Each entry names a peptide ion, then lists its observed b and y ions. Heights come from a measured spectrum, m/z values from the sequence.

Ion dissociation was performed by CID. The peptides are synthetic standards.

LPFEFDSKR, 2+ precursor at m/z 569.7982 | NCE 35
[175.12] 18 = y1
[211.14] 28 = b2
[253.14] 1 = y4++
[303.21] 4 = y2
[326.67] 8 = y5++
[358.21] 17 = b3
[390.25] 85 = y3
[391.20] 14 = y6++
[464.73] 232 = y7++
[487.26] 50 = b4
[505.27] 55 = y4
[513.26] 999 = y8++
[634.32] 14 = b5
[652.34] 149 = y5
[749.35] 52 = b6
[781.38] 112 = y6
[836.38] 4 = b7
[928.45] 197 = y7
[964.48] 45 = b8
[1025.51] 26 = y8

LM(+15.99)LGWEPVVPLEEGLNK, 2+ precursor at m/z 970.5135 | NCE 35
[374.21] 19 = b3
[374.24] 19 = y3
[431.23] 29 = b4
[431.26] 29 = y4
[450.25] 1 = y8++
[499.78] 1 = y9++
[549.31] 1 = y10++
[560.30] 35 = y5
[597.84] 5 = y11++
[617.31] 74 = b5
[662.36] 6 = y12++
[689.35] 19 = y6
[746.35] 299 = b6
[755.40] 3 = y13++
[783.91] 3 = y14++
[802.43] 6 = y7
[843.41] 8 = b7
[899.48] 621 = y8
[913.97] 12 = y16++
[942.48] 77 = b8
[998.55] 125 = y9
[1041.54] 318 = b9
[1097.62] 14 = y10
[1138.60] 4 = b10
[1194.67] 999 = y11
[1251.68] 15 = b11
[1323.72] 246 = y12
[1380.72] 20 = b12
[1509.77] 73 = b13
[1509.79] 73 = y13
[1566.79] 55 = b14
[1566.82] 55 = y14
[1679.87] 48 = b15
[1679.90] 48 = y15
[1793.91] 8 = b16

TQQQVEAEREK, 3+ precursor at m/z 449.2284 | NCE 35
[147.11] 74 = y1
[216.63] 29 = y3++
[230.11] 254 = b2
[276.16] 27 = y2
[281.15] 15 = y4++
[316.67] 143 = y5++
[358.17] 46 = b3
[381.19] 73 = y6++
[430.73] 579 = y7++
[432.26] 400 = y3
[494.76] 137 = y8++
[558.79] 999 = y9++
[585.30] 114 = b5
[600.29] 709 = b10++
[622.82] 201 = y10++
[632.34] 40 = y5
[714.34] 13 = b6
[761.38] 20 = y6
[860.45] 7 = y7
[914.42] 7 = b8

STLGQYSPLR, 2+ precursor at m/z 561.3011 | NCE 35
[175.12] 40 = y1
[189.09] 58 = b2
[288.20] 49 = y2
[302.17] 54 = b3
[318.18] 6 = y5++
[359.19] 99 = b4
[382.21] 75 = y6++
[385.26] 521 = y3
[410.72] 16 = y7++
[467.26] 951 = y8++
[472.29] 878 = y4
[487.25] 247 = b5
[517.79] 51 = y9++
[635.35] 999 = y5
[650.31] 268 = b6
[737.35] 173 = b7
[763.41] 322 = y6
[820.43] 938 = y7
[834.40] 14 = b8
[933.52] 257 = y8
[947.48] 67 = b9

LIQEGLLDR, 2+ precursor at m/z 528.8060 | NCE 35
[175.12] 44 = y1
[227.18] 269 = b2
[287.17] 2 = y5++
[290.15] 202 = y2
[351.69] 2 = y6++
[355.23] 204 = b3
[403.23] 311 = y3
[415.72] 885 = y7++
[472.26] 85 = y8++
[484.28] 193 = b4
[516.31] 97 = y4
[541.30] 37 = b5
[573.34] 420 = y5
[654.38] 110 = b6
[702.38] 490 = y6
[767.47] 90 = b7
[830.44] 999 = y7
[882.49] 41 = b8
[943.52] 15 = y8